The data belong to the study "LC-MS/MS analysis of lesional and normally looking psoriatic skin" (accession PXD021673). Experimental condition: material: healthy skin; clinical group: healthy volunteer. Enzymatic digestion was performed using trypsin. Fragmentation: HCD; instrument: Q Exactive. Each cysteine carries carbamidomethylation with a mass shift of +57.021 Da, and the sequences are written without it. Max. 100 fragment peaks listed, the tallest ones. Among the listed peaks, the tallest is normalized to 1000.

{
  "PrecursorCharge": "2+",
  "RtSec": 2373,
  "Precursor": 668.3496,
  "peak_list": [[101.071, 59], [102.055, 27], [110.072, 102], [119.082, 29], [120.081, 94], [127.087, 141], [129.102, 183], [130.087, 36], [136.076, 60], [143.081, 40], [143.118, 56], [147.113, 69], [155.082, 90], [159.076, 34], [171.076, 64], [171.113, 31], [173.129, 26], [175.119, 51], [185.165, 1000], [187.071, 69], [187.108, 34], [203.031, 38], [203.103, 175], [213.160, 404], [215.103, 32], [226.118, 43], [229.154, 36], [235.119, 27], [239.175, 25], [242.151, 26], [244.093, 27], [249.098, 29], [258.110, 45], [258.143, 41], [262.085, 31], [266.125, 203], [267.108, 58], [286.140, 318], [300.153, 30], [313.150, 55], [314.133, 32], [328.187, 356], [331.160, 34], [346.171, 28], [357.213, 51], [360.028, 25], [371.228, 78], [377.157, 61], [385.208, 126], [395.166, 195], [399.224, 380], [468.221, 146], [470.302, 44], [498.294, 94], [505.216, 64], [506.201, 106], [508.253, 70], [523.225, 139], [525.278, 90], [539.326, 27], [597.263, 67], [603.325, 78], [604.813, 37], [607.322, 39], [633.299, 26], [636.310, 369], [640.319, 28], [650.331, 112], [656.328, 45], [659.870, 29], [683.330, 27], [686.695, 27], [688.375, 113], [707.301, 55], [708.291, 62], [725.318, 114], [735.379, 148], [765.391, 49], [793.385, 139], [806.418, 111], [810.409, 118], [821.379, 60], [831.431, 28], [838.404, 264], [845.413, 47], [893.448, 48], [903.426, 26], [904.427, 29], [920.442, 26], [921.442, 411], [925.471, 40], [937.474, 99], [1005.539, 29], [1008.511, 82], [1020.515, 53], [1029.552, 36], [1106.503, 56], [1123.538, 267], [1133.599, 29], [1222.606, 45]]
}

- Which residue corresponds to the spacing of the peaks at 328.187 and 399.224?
  Gap: 71.037 | Match: alanine (A) | Residue mass: 71.037

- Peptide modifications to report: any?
  No modification to report.

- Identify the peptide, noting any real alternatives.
  IVDAVIQEHQPS (confidence 99%)

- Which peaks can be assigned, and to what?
  203.103	y2
331.160	y3
468.221	y4
597.263	y5
725.318	y6
838.404	y7
937.474	y8
1008.511	y9
1123.538	y10
1222.606	y11
213.160	b2
328.187	b3
399.224	b4
498.294	b5
1005.539	b9
1133.599	b10
313.150	y3-H2O
314.133	y3-NH3
708.291	y6-NH3
821.379	y7-NH3
920.442	y8-NH3
1106.503	y10-NH3
185.165	a2
371.228	a4
143.118	AV-CO internal
159.076	DA-CO internal
171.113	AV internal
187.071	DA internal
187.108	VD-CO internal
215.103	VD internal
226.118	QP internal
242.151	IQ internal
249.098	EH-H2O internal
258.110	QE internal
266.125	HQ internal
267.108	EH internal
286.140	VDA internal
377.157	QEH-H2O internal
385.208	VDAV internal
395.166	QEH internal
508.253	IQEH internal
523.225	QEHQ internal
101.071	imm Q
102.055	imm E
110.072	imm H